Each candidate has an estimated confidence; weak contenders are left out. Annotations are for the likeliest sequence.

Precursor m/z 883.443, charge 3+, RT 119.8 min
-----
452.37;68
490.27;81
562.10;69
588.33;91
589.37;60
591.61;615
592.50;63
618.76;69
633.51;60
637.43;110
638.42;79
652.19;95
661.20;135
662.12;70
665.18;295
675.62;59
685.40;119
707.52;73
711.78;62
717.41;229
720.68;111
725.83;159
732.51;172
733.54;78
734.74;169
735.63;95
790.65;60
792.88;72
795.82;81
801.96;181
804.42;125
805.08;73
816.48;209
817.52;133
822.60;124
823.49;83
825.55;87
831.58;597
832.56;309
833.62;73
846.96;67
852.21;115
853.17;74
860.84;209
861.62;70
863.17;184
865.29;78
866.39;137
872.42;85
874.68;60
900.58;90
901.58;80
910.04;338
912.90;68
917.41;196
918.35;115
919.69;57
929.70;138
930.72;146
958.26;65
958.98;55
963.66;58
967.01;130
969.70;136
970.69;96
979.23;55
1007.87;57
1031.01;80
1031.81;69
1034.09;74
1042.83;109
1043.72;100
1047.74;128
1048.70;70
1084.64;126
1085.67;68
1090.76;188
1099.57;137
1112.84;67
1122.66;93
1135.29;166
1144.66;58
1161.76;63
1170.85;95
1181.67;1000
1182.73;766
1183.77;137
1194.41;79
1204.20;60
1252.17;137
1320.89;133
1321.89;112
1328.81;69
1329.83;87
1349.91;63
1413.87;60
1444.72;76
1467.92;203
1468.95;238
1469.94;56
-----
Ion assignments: y4 452.37; b4 490.27; y11 2+ 591.61; b12 2+ 661.20; y12 2+ 665.18; y7 707.52; b6 732.51; b6 M+1 733.54; b13 2+ 734.74; y8-H2O 804.42; y8 822.60; y8 M+1 823.49; b7 831.58; b7 M+1 832.56; y16 2+ 866.39; b8-H2O or y17-H2O 2+ 900.58; y18 2+ 958.98; y9 969.70; y9 M+1 970.69; b19 2+ 1042.83; b9 1047.74; b9 M+1 1048.70; y10 1084.64; y10 M+1 1085.67; y11 1181.67; y11 M+1 1182.73; b12 1320.89; b12 M+1 1321.89; y12 1328.81; b13 1467.92
Candidates, best first: {"VVYKEIVSEGTDFPDFDAALAAYK": "high"}
Modifications: none
Molecular formula: C123H182N26O39
Calculated monoisotopic mass: 2647.3058 Da
Intensity explained: 46%
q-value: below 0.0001
From protein: Thiol peroxidase (tpx, P66954)
Residues: 139-162
Organism: Staphylococcus aureus
Measured neutral mass: 2647.307 Da
Residues the ladder does not order: V1-K4, E5-I6, G10-D12, A21-K24

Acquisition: Derived from Staphylococcus aureus subsp. aureus str. Newman. The sample: strain: Newman; material: cells; medium: chemically defined medium without methionine; treatment: methionine addition after methionine deprivation; dose: 10 mM methionine; time: 240 min after methionine addition; method: Orbitrap Elite, label-free. The peptides come from proteins digested with trypsin. Fragmentation was carried out by CID. Expect fragment mass errors of up to 0.5 m/z.